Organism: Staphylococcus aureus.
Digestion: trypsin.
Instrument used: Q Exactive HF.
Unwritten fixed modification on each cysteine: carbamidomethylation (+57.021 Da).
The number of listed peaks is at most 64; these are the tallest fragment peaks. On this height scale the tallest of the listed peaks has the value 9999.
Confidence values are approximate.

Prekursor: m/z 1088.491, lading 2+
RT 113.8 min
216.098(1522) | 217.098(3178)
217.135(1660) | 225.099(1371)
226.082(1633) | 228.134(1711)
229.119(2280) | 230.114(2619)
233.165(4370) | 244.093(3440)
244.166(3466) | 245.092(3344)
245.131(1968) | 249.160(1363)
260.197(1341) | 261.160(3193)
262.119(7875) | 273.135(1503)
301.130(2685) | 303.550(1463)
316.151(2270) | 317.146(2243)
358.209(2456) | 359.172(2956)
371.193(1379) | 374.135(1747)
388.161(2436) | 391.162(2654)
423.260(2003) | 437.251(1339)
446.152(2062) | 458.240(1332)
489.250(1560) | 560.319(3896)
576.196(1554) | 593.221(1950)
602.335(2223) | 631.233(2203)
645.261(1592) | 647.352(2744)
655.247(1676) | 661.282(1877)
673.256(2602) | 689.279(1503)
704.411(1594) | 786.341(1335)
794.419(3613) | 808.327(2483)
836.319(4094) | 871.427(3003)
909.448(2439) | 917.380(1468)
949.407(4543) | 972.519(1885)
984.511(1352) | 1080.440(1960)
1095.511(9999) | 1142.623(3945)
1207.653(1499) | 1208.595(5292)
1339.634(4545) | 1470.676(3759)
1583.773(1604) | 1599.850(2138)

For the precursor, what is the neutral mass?
M = (m/z − 1.00728) × 2 = 2174.967 Da.

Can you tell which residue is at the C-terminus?
Residue: lysine (K).

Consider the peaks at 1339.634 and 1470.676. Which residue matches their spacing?
Difference 131.042, in line with methionine (M) (residue mass 131.040).

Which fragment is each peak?
| m/z | ion |
|---|---|
| 260.197 | y2 |
| 423.260 | y3 |
| 560.319 | y4 |
| 647.352 | y5 |
| 794.419 | y6 |
| 909.448 | y7 |
| 1095.511 | y9 |
| 1208.595 | y10 |
| 1339.634 | y11 |
| 1470.676 | y12 |
| 1583.773 | y13 |
| 262.119 | b2 |
| 391.162 | b3 |
| 593.221 | b5 |
| 245.092 | b2-NH3 |
| 374.135 | b3-NH3 |
| 576.196 | b5-NH3 |
| 689.279 | b6-NH3 |
| 216.098 | internal NE-CO |
| 217.135 | internal LM-CO |
| 225.099 | internal SH |
| 226.082 | internal NE-H2O |
| 229.119 | internal DL |
| 244.093 | internal NE |
| 245.131 | internal LM |
| 273.135 | internal HY-CO |
| 301.130 | internal HY |
| 316.151 | internal SDL |
| 388.161 | internal SHY |
| 446.152 | internal NESD |

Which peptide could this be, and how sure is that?
1. FNESDLMMIGEDFSHYLK, confident, 99%
Apparently also in the isolation window: FITQSPFNVGIDAAILMNPK [z=2] - y2 244.166, b2 261.160, y3 358.209, y4 489.250, y5 602.335, y9 972.519, y11 1142.623, y15 1599.850